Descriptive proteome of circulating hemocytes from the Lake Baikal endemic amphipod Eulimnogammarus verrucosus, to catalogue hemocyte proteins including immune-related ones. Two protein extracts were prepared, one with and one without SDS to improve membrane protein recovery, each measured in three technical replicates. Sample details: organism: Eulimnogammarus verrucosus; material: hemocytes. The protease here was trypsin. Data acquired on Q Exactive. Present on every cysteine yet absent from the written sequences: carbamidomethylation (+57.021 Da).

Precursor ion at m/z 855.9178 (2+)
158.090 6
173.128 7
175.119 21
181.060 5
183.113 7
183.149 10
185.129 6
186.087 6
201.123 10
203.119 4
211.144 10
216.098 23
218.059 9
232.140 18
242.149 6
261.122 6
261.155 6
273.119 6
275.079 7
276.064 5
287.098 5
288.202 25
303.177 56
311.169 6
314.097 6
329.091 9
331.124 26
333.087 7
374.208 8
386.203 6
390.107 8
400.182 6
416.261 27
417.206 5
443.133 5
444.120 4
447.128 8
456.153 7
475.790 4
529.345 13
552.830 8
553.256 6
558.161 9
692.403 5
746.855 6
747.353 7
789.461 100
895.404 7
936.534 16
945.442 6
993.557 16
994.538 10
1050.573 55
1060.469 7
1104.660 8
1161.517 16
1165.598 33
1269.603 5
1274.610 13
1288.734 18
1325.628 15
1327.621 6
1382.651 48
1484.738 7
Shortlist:
1. LSQGCDGGFPYLIAGR (99%)
Elemental formula: C75H115N21O23S; Mass error: +0.9 ppm; Explained intensity: 67%; Cleavages seen: 14 of 15; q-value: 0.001; Observed mass: 1709.821 Da; Stretches of unproven order: L1-S2
Peak labels:
y(1)-NH3 158.090
a(2) 173.128
y(1) 175.119
b(2)-H2O 183.113
int IA 185.129
int QG 186.087
b(2) 201.123
int SQ 216.098
int GC 218.059
y(2) 232.140
int IAG 242.149
int PY 261.122
int SQG 273.119
int CD 276.064
y(3) 303.177
b(3)-H2O 311.169
int GCD 333.087
int PYL 374.208
b(4) 386.203
int GCDG 390.107
y(4) 416.261
y(5) 529.345
y(6) 692.403
y(14)-H2O^2 746.855
y(14)-H2O^2 M+1 747.353
y(7) 789.461
y(8) 936.534
y(9) 993.557
y(10) 1050.573
y(11) 1165.598
y(12) 1325.628
y(13) 1382.651